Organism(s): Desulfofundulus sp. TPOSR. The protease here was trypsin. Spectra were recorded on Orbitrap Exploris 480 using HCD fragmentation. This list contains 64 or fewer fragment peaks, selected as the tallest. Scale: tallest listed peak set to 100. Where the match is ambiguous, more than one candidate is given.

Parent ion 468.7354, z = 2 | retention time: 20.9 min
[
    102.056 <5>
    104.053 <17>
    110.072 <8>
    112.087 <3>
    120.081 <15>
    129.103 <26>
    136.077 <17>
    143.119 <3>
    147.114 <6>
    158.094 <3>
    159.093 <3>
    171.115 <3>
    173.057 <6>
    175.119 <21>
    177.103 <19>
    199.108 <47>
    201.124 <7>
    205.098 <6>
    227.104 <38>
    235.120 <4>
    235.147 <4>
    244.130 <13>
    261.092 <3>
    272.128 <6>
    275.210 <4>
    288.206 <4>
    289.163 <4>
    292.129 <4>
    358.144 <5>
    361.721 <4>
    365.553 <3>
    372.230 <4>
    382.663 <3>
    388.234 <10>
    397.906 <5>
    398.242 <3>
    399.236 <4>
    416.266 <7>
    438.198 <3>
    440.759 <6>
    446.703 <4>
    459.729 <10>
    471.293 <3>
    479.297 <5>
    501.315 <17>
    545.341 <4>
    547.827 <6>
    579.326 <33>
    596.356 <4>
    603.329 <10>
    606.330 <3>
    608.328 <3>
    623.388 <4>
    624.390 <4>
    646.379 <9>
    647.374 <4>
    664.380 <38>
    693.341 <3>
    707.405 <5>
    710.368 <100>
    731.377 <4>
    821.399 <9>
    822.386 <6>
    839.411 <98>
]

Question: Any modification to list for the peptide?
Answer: Modifications to report: none.

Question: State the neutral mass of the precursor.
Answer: 935.456 Da [(m/z − 1.00728) × 2].

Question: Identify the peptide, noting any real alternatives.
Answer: {"PEMYQLR": "secure"}

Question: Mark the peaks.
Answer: {"102.056": "E immonium", "104.053": "M immonium", "112.087": "R-17 immonium", "136.077": "Y immonium", "158.094": "y1-17", "175.119": "y1", "199.108": "a2", "227.104": "b2", "261.092": "EM internal", "288.206": "y2", "292.129": "YQ internal", "358.144": "b3", "399.236": "y3-17", "416.266": "y3", "459.729": "precursor-18^2", "579.326": "y4", "693.341": "y5-17", "710.368": "y5", "821.399": "y6-18", "822.386": "y6-17", "839.411": "y6"}

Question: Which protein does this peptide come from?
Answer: (Fe-S)-binding protein (GFC01_10440, A0A6N7IRX1, Desulfofundulus thermobenzoicus), residues 384 to 390 (not unique: other genes encoding it, 1).

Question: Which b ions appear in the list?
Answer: b2 and b3.